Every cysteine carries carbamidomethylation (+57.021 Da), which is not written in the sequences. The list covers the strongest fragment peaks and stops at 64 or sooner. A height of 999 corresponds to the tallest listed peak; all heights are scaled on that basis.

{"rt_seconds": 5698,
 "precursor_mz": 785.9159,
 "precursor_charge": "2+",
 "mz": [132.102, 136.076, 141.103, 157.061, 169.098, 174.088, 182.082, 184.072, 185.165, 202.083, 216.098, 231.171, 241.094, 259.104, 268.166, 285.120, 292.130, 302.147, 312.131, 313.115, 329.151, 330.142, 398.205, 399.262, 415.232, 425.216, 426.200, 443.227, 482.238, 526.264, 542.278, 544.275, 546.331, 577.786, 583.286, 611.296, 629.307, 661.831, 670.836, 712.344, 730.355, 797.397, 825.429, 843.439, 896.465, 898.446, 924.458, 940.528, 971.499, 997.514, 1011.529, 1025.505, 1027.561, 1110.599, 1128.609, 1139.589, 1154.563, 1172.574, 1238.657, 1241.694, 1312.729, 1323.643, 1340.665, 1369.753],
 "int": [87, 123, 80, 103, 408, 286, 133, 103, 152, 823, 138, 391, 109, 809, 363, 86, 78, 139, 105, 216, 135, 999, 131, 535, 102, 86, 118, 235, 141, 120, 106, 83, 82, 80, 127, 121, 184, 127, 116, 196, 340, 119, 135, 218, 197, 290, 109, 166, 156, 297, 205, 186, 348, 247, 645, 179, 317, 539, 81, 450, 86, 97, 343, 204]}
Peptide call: NSGALTSGVHTFPAVL
Assignment confidence: firm, 99%
Other contenders: none in contention
PTMs: none
Precursor mass error: +1.4 ppm
Explained intensity: 76%
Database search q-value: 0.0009
Precursor neutral mass: 1569.817 Da
Identified fragments: y_1 at 132.102; y_2 at 231.171; y_4 at 399.262; y_5 at 546.331; y_9 at 940.528; y_10 at 1027.561; y_11 at 1128.609; y_12 at 1241.694; y_13 at 1312.729; y_14 at 1369.753; b_2 at 202.083; b_3 at 259.104; b_4 at 330.142; b_5 at 443.227; b_6 at 544.275; b_10 at 924.458; b_11 at 1025.505; b_12 at 1172.574; b_14 at 1340.665; b_14^2 at 670.836; y_11-H2O at 1110.599; b_2-H2O at 184.072; b_3-H2O at 241.094; b_4-H2O at 312.131; b_4-NH3 at 313.115; b_5-H2O at 425.216; b_5-NH3 at 426.200; b_6-H2O at 526.264; b_12-H2O at 1154.563; b_12-H2O^2 at 577.786; b_14-NH3 at 1323.643; b_14-H2O^2 at 661.831; a_2 at 174.088; a_4 at 302.147; a_5 at 415.232; a_10 at 896.465; a_11 at 997.514; internal PA-CO at 141.103; internal PA at 169.098; internal SGA at 216.098; internal PAV at 268.166

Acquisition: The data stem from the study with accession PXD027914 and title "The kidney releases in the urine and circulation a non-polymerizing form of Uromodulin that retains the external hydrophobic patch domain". The sample is from Homo sapiens. The peptides result from digestion with chymotrypsin. Ion dissociation was performed by HCD.